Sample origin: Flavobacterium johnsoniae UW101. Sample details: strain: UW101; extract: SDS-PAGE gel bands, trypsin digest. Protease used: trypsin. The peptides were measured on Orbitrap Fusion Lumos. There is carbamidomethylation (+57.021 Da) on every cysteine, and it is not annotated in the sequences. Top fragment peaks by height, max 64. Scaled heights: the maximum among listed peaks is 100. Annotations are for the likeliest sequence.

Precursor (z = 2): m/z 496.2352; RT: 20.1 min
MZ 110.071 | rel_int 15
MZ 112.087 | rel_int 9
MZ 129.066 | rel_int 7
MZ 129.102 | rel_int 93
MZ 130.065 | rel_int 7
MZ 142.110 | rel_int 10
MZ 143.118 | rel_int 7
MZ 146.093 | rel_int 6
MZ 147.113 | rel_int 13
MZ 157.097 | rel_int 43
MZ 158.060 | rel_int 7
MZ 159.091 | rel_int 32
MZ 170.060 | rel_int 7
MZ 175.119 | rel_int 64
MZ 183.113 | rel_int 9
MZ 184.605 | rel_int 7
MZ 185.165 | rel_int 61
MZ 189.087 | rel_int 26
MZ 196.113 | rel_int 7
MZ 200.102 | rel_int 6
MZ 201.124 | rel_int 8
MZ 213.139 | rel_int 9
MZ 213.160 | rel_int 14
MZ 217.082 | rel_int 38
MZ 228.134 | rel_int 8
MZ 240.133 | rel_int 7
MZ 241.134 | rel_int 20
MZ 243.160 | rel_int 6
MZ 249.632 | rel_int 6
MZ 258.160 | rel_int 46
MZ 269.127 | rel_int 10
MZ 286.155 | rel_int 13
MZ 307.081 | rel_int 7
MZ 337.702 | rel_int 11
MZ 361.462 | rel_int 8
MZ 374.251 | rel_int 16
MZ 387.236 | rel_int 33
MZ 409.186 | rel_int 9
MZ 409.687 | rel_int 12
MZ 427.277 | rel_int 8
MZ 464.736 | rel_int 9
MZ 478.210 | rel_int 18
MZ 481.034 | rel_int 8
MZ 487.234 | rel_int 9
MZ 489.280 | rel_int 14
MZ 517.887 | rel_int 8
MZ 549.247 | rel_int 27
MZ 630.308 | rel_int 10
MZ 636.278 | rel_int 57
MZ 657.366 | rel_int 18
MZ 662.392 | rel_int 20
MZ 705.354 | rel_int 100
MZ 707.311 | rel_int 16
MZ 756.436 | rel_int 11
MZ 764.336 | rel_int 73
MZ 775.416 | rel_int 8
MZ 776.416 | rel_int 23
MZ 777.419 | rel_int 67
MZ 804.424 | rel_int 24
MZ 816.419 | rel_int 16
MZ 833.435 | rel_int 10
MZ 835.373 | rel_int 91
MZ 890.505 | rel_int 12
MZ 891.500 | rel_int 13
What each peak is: imm(R-NH3) = 112.087, a2 = 129.102, b2 = 157.097, y1 = 175.119, AGA internal = 200.102, b3 = 228.134, y9-H2O 2+ = 409.186, y4 = 478.210, precursor-H2O 2+ = 487.234, y5 = 549.247, y6 = 636.278, y7 = 707.311, y8 = 764.336, y9 = 835.373
Putative peptide: GVAGASAGMDR (very strong)
Mods: none
Theoretical neutral mass: 990.4553 Da
Source protein: Uridylate kinase (pyrH, A5FMF5)
Residues: 57-67
Taxon: Flavobacterium johnsoniae
Measured neutral mass: 990.456 Da
Order not fixed by the main ion series: G1-V2, G8-D10